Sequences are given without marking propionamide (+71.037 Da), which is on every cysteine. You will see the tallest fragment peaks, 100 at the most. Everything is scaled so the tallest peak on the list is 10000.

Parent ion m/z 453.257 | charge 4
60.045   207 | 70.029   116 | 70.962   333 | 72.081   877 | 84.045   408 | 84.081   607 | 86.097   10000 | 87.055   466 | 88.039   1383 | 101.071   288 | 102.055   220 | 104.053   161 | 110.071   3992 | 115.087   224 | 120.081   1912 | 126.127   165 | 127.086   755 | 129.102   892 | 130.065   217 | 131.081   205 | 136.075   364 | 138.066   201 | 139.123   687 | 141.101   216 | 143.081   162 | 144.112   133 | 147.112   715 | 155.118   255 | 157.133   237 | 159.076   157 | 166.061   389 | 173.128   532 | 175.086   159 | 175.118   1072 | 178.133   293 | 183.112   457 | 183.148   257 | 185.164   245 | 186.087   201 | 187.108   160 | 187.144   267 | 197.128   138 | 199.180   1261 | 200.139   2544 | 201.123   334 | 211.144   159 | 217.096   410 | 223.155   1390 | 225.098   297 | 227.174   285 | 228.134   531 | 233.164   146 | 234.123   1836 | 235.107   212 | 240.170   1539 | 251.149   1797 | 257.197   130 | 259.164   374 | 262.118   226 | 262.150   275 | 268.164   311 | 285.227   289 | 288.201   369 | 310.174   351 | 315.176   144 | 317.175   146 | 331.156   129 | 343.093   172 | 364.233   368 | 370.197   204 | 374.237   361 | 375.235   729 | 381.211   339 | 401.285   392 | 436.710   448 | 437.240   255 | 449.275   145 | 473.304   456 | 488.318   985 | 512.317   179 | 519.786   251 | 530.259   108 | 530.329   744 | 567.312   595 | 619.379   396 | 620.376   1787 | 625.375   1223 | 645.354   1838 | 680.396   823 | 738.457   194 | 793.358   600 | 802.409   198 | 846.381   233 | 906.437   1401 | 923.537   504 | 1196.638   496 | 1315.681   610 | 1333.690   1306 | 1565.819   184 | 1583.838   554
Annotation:
175.12: y(1) +R
262.15: y(2) +S
375.24: y(3) +L
488.32: y(4) +L
625.38: y(5) +H
738.46: y(6) +L
923.54: y(8) +GQ
519.79: y(9)(2+) +D
1196.64: y(11) +SA
1333.69: y(12) +H
1583.84: y(14) +HI
227.17: b(2) +LL
364.23: b(3) +H
1315.68: y(12)-18
1565.82: y(14)-18
199.18: a(2)
60.05: immonium S
84.05: immonium Q-17
86.10: immonium L/I
88.04: immonium D
101.07: immonium Q
110.07: immonium H
Best candidate: LLHIHSADGQLHLLSR (prob. 0.99)
Modified residues: none
Elemental formula: C80H132N26O22
Share of listed intensity explained: 41%
Cleavages seen: 12 of 15
Protein's organism: Homo sapiens

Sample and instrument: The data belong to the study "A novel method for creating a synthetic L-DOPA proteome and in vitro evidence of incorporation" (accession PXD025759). The sample analysed here came from Homo sapiens. Sample conditions: strain: SH-SY5Y; material: cell lysate tryptic digest (pooled, untreated cells); treatment: none (unconverted control digest); dose: none. For digestion, trypsin was used. Acquisition was done on Q Exactive.